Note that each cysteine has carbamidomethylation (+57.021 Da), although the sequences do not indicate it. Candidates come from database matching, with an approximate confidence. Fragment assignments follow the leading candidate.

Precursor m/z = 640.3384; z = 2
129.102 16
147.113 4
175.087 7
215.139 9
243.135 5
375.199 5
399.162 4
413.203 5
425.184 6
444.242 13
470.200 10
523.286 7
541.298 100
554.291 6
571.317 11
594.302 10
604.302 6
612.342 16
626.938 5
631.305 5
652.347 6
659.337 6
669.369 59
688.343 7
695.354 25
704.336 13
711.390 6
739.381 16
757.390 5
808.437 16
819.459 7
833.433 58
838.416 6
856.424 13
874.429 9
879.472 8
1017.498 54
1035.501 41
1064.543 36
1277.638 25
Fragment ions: [(129.102, "y1-H2O+"), (147.113, "y1+"), (425.184, "int GGFY"), (444.242, "y4+"), (523.286, "y5-H2O+"), (541.298, "y5+"), (739.381, "b7+"), (1064.543, "y10+")]
Rank 1: SKGGFYVPPEAK
Reliability: 0.90
Could also be: none in contention
Modifications: none | Precursor mass error: +1.1 ppm | Cleavages seen: 4 of 11 | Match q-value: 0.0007 | Protein match: 60S ribosomal protein L7 (CHLRE_12g537800v5, A0A2K3D598) | Location: 68-79 | Organism: Chlamydomonas reinhardtii | Observed mass: 1278.662 Da | Order not shown by the fragments: S1-K2, G3-V7, P9-A11

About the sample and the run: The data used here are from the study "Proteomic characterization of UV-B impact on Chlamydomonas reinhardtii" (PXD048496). In terms of species, the sample is from Chlamydomonas reinhardtii. Cells disrupted with glass beads; membrane-enriched pellet solubilized in SDS/Laemmli, stacked in NuPAGE gel, in-gel trypsin digestion; nanoLC-MS/MS on a C18 column with 120-min gradient, Q Exactive HF, label-free. Experimental condition: material: cells, membrane-enriched pellet; treatment: control (UV-B blocked); time: 16 h; medium: High Salt Medium. Protease: trypsin. Source instrument: Q Exactive HF.